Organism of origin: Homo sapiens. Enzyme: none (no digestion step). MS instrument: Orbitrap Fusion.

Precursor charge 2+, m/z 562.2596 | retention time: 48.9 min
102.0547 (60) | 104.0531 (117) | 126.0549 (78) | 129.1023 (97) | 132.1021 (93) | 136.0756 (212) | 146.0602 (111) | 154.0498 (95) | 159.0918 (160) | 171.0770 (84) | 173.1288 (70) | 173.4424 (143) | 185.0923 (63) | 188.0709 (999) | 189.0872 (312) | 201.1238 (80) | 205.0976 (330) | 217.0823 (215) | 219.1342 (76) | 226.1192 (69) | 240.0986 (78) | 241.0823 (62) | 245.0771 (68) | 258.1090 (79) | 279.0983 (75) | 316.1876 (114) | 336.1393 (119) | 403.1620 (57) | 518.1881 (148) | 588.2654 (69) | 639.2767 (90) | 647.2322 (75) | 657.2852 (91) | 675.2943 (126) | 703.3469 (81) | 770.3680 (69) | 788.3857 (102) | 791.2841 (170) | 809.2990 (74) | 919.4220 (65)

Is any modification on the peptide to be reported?
No, nothing to report.

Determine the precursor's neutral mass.
Take the m/z, subtract 1.00728, multiply what remains by 2, and you get 1122.505 Da.

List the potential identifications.
SEENKSLMW
Est. probability: 99%
Could also be: none found

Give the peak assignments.
205.0976 (y1); 189.0872 (a2); 217.0823 (b2); 159.0918 (imm(W)); 675.2943 (b6); 336.1393 (y2); 104.0531 (imm(M)); 788.3857 (b7); 657.2852 (b6-H2O); 770.3680 (b7-H2O); 588.2654 (b5); 919.4220 (b8); 102.0547 (imm(E))

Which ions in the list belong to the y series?
y1 and y2.

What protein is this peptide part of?
Oxysterol-binding protein-related protein 5 (OSBPL5, Q9H0X9), residues 364 to 372.

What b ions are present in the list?
b2, b5, b6, b7 and b8.